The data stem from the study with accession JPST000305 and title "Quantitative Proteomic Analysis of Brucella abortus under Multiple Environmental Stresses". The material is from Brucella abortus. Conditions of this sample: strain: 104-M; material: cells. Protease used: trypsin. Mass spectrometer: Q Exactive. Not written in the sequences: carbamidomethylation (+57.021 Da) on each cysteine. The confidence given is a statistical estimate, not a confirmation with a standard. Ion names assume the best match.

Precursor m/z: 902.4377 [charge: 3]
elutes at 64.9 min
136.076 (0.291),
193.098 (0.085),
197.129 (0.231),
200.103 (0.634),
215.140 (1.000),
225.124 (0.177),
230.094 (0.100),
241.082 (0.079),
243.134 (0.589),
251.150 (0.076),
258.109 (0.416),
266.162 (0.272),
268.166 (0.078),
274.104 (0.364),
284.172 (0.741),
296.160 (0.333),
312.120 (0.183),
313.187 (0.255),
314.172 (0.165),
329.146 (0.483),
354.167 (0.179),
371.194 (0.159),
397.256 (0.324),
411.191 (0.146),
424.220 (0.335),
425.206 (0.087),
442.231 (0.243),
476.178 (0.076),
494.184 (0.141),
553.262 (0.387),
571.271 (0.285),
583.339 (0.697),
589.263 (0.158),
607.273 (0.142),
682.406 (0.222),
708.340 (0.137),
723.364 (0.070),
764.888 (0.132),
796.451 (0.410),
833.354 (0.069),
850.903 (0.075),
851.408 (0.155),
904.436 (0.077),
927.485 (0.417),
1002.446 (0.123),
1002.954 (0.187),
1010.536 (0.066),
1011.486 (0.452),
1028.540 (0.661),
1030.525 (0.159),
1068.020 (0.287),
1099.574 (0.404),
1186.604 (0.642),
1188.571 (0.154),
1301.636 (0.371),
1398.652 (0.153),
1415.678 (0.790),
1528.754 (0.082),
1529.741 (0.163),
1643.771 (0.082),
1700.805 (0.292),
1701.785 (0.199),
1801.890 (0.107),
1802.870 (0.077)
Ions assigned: y2 +HK (284.172) | y3 +L (397.256) | y4 +W (583.339) | y5 +V (682.406) | y6 +N (796.451) | y7 +M (927.485) | y8 +T (1028.540) | y9 +A (1099.574) | y10 +S (1186.604) | y11 +D (1301.636) | y12 +N (1415.678) | y12 2+ (708.340) | y13 +I (1528.754) | y13 2+ (764.888) | y14 +D (1643.771) | y15 +G (1700.805) | y15 2+ (850.903) | y16 +T (1801.890) | y18 2+ +GY (1011.486) | y19 2+ +L (1068.020) | b2 +EL (243.134) | b3 +A (314.172) | b4 +Q (442.231) | b5 +E (571.271) | b8 +LGY (904.436) | y2-H2O (266.162) | y8-H2O (1010.536) | y12-NH3 (1398.652) | y18-NH3 2+ (1002.954) | b2-H2O (225.124) | b3-H2O (296.160) | b4-H2O (424.220) | b4-NH3 (425.206) | b5-H2O (553.262) | b7-H2O (723.364) | a2 (215.140) | int. AQ (200.103) | int. LH (251.150) | int. QE (258.109) | int. TGD (274.104) | int. LAQ (313.187) | int. AQE (329.146) | int. QEL (371.194) | imm Y (136.076)
Proposed peptides:
1. ELAQELGYTGDINDSATMNVWLHK 99%
Molecular formula: C118H181N31O40S; Mass error: +4.1 ppm; Explained intensity: 84%; Protein match: DUF3597 domain-containing protein (BruAb2_0856, Q577D7); Measured neutral mass: 2704.291 Da